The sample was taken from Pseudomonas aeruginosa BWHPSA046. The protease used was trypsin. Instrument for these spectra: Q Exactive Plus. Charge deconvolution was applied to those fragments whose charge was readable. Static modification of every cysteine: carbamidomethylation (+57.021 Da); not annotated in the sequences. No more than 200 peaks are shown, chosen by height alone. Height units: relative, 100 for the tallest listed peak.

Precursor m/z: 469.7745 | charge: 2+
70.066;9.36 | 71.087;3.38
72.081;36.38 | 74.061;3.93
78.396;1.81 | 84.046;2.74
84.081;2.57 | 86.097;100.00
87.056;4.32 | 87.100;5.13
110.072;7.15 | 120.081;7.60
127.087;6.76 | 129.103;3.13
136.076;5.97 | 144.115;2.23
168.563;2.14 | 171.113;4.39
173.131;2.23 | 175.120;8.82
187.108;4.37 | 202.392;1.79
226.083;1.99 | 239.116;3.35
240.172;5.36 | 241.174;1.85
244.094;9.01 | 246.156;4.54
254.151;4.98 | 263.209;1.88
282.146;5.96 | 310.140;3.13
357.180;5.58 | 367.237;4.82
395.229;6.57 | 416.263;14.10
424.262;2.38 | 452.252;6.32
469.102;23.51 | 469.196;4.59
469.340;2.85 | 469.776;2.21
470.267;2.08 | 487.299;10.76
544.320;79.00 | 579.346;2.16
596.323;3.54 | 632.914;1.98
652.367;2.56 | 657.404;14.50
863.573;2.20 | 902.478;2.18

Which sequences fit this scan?
(pyro)-QAVLGAGLAR (confidence 99%)

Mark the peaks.
imm V (72.081), a1 (84.046), imm L/I (86.097), imm L/I M+1 (87.100), internal-AV (171.113), y1 (175.120), y2 (246.156), a3 (254.151), b3 (282.146), a4 (367.237), b4 (395.229), y4 (416.263), b5 (452.252), p²⁺ (469.776), y5 (487.299), y6 (544.320), y7 (657.404)